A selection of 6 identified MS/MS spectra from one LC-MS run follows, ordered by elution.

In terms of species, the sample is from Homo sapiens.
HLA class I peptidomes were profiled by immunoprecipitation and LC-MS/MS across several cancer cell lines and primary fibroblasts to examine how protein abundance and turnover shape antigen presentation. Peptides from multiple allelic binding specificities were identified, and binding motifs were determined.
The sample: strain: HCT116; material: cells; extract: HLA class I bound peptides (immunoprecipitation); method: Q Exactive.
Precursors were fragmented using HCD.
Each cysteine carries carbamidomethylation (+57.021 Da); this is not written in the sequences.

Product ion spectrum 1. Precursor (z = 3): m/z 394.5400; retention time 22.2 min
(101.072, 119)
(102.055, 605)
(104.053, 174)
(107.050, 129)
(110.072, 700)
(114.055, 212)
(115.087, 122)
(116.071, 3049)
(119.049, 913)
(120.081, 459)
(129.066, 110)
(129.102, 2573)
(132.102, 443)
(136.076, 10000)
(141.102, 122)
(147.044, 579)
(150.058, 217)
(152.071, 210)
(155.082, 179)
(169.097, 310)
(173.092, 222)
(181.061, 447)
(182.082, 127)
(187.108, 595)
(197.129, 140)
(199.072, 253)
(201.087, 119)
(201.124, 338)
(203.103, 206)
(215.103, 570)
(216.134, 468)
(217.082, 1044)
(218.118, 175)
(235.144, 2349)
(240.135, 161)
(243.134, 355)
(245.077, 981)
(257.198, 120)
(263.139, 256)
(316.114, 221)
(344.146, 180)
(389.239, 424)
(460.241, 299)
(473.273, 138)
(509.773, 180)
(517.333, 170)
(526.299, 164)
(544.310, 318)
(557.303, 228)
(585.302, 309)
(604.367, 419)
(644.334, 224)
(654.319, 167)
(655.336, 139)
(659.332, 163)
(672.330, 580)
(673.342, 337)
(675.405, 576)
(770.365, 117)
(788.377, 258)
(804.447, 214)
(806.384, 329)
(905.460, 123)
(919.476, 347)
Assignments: y1 +I 132.102; y3 +KE 389.239; y4 +K 517.333; y5 +S 604.367; y6 +A 675.405; y7 +E 804.447; y8 +D 919.476; y8++ 460.241; y9++ +V 509.773; b2 +YV 263.139; y2-H2O 243.134; a2 235.144; internal-EA-CO 173.092; internal-VD-CO 187.108; internal-EA 201.087; internal-VD 215.103; internal-SK 216.134; internal-DE-CO 217.082; internal-DE 245.077; internal-KK 257.198; internal-DEA 316.114; internal-VDE 344.146; internal-SKKE 473.273; immonium E 102.055; immonium Y 136.076
Assignment: YVDEASKKEI, probability 99%
Error: +0.5 ppm

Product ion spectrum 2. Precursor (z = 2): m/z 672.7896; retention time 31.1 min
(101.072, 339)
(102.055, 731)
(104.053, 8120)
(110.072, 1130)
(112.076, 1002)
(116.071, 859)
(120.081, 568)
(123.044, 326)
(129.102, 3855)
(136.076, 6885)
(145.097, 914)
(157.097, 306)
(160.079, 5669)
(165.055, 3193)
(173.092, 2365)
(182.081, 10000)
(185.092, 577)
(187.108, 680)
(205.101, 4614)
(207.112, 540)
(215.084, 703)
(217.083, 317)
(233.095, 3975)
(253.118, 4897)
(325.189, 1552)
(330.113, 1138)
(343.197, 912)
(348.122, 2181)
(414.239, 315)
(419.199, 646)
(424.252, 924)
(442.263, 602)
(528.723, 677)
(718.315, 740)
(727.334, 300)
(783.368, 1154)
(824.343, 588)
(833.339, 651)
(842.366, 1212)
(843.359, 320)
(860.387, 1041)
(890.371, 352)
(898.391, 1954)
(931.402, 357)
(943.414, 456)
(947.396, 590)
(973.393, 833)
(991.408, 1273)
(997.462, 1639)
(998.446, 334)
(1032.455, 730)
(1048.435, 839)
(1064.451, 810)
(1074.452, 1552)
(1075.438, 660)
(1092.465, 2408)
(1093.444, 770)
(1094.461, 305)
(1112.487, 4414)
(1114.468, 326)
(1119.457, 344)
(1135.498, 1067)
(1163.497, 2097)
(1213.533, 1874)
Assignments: y1 +Y 182.081; y2 +A 253.118; y7 783.368; y8 +D 898.391; y9 +V 997.462; y10 +D 1112.487; y11 +T 1213.533; b2 +MT 233.095; b3 +D 348.122; b6 +VDR 718.315; b7 +N[Deamidated] 833.339; b8 +G 890.371; b9 +T 991.408; b10 +T 1092.465; b11 +A 1163.497; y10-H2O 1094.461; b2-H2O 215.084; b3-H2O 330.113; b9-H2O 973.393; b10-H2O 1074.452; b10-NH3 1075.438; a2 205.101; a11 1135.498; internal-TA-CO 145.097; internal-TA 173.092; internal-TD 217.083; immonium M 104.053; immonium Y 136.076
Assignment: MTDVDRN[Deamidated]GTTAY, probability 99%
Error: -1.3 ppm

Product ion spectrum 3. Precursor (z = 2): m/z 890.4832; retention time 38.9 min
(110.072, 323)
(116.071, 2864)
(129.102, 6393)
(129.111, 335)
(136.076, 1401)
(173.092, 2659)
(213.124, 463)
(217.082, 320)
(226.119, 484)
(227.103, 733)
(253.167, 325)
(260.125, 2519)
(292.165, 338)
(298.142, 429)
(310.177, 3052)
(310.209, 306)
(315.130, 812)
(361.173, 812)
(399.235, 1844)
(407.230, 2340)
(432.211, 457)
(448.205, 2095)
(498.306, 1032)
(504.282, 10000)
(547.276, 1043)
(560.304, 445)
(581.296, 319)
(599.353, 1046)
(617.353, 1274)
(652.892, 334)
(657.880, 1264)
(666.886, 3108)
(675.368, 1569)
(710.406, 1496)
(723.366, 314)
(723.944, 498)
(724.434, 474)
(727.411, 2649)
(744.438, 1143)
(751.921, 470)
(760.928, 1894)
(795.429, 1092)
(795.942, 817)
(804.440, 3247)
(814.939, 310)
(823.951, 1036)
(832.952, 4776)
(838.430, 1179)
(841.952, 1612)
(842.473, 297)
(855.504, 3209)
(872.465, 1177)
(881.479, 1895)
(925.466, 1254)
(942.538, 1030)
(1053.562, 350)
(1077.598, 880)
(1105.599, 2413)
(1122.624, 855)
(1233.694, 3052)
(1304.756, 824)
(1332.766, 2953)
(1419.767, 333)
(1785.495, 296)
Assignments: y1 +P 116.071; y2 +G 173.092; y3 +S 260.125; y4 +T 361.173; y5 +S 448.205; y6 +V 547.276; y7 +K 675.368; y8 +Y 838.430; y9 +S 925.466; y10 +K 1053.562; b3 +[Acetyl]-SIR 399.235; b4 +V 498.306; b5 +T 599.353; b6 +Q 727.411; b7 +K 855.504; b8 +S 942.538; b9 +Y 1105.599; b10 +K 1233.694; b10++ 617.353; b11 +V 1332.766; b11++ 666.886; b12++ +S 710.406; b13++ +T 760.928; b14++ +S 804.440; b15++ +G 832.952; b11-H2O++ 657.880; b13-H2O++ 751.921; b14-H2O++ 795.429; b15-H2O++ 823.951; precursor-H2O++ 881.479; internal-YK 292.165; immonium Y 136.076
Assignment: [Acetyl]-SIRVTQKSYKVSTSGP, probability 99%
Error: -0.5 ppm

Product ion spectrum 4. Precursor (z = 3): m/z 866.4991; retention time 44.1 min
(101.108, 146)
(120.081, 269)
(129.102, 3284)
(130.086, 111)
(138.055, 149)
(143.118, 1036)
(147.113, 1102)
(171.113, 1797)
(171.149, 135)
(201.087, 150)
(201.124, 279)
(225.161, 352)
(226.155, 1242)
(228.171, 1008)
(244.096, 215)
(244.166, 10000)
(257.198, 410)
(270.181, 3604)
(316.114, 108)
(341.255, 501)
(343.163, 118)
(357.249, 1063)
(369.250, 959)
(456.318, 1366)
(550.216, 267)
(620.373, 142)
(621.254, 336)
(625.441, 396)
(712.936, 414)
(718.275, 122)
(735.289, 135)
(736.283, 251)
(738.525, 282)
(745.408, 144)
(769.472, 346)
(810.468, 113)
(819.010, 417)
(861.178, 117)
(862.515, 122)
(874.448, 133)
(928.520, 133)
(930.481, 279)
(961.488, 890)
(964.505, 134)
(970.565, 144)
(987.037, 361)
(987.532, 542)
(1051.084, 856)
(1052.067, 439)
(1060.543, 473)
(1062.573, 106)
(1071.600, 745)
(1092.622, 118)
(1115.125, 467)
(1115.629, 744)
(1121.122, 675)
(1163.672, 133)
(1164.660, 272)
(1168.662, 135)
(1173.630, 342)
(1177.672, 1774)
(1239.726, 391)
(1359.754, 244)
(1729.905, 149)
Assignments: y1 +K 147.113; y2 +P 244.166; y3 +L 357.249; y4 +V 456.318; y7 +SSD 745.408; y8 +E 874.448; y9 +S 961.488; y10 +V 1060.543; y11 +L 1173.630; y17++ 930.481; y18++ +I 987.037; y19++ +K 1051.084; y20++ +K 1115.125; y21++ +V 1164.660; b2 +AV 171.113; b3 +V 270.181; b4 +V 369.250; b6 +KK 625.441; b7 +I 738.525; b11 1239.726; b11++ 620.373; b13++ +GK 712.936; b14++ +L 769.472; b15++ +V 819.010; b16++ +S 862.515; b18++ +ES 970.565; b20++ +SD 1071.600; b21++ +V 1121.122; b22++ +L 1177.672; y1-H2O 129.102; y1-NH3 130.086; y2-H2O 226.155; b20-H2O++ 1062.573; b22-H2O++ 1168.662; a2 143.118; a4 341.255; internal-VK 228.171; internal-KK 257.198; immonium K 101.108; y18++ iso1 987.532; y20++ iso1 1115.629
Assignment: AVVVKKIETRDGKLVSESSDVLPK, probability 99%
Error: -1.7 ppm

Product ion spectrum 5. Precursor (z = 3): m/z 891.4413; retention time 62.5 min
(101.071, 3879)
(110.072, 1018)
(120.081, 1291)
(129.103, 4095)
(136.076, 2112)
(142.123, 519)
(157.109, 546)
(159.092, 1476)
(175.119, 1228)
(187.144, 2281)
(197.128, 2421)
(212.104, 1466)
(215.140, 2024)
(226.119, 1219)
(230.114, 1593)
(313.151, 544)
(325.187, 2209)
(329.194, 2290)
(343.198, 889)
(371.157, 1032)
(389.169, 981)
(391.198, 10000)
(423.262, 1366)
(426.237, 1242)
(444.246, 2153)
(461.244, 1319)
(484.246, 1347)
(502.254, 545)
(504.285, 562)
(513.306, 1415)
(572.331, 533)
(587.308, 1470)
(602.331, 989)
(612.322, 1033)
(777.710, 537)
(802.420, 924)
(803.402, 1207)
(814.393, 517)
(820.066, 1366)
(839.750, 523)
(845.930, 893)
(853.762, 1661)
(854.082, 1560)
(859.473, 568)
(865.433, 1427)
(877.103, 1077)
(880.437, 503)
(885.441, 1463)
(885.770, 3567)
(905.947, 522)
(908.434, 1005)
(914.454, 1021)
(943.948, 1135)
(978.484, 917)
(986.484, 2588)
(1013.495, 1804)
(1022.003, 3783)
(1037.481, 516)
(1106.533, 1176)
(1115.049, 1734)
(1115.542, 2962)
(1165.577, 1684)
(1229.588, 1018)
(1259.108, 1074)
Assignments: y1 +R 175.119; y3 +PG 329.194; y5 +SR 572.331; y8 +TSV 859.473; y13++ 802.420; y14++ +S 845.930; y15++ +H 914.454; y17++ +GS 986.484; y18++ +A 1022.003; y19++ +W 1115.049; y20++ +T 1165.577; y21++ +Q 1229.588; y21+++ 820.066; b2 +LT 215.140; b3 +Q 343.198; b4 +T 444.246; y1-H2O 157.109; y15-NH3++ 905.947; y18-NH3++ 1013.495; y19-NH3++ 1106.533; b2-H2O 197.128; b3-H2O 325.187; b4-H2O 426.237; b5-H2O 612.322; a2 187.144; precursor-H2O+++ 885.441; precursor-NH3+++ 885.770; internal-TQ-H2O 212.104; internal-TQ 230.114; immonium Q 101.071; immonium H 110.072; immonium F 120.081; immonium Y 136.076; immonium W 159.092; y19++ iso1 1115.542
Assignment: LTQTWAGSHSMRYFFTSVSRPGR, probability 99%
Error: -2.1 ppm

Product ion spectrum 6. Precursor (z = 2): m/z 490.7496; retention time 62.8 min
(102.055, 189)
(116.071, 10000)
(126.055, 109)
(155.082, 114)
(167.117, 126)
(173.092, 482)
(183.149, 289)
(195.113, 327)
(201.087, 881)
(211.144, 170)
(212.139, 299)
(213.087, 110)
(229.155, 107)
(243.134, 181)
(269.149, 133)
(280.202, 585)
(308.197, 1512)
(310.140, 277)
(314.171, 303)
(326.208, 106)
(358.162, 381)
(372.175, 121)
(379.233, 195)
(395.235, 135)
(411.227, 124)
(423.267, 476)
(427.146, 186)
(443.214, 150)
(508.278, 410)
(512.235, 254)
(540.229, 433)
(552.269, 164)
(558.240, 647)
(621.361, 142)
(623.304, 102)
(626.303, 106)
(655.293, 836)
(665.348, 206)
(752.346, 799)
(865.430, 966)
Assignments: y1 +P 116.071; y2 +I 229.155; y3 +P 326.208; b2 +AE 201.087; b3 +I 314.171; b4 +E 443.214; b5 +D 558.240; b6 +P 655.293; b7 +P 752.346; b8 +I 865.430; y2-H2O 211.144; y3-H2O 308.197; b5-H2O 540.229; a2 173.092; internal-PP-CO 167.117; internal-PP 195.113; internal-DP 213.087; internal-EI 243.134; internal-DPP 310.140; internal-IED 358.162; internal-EIE 372.175; immonium E 102.055
Assignment: AEIEDPPIP, probability 90%
Error: -1.6 ppm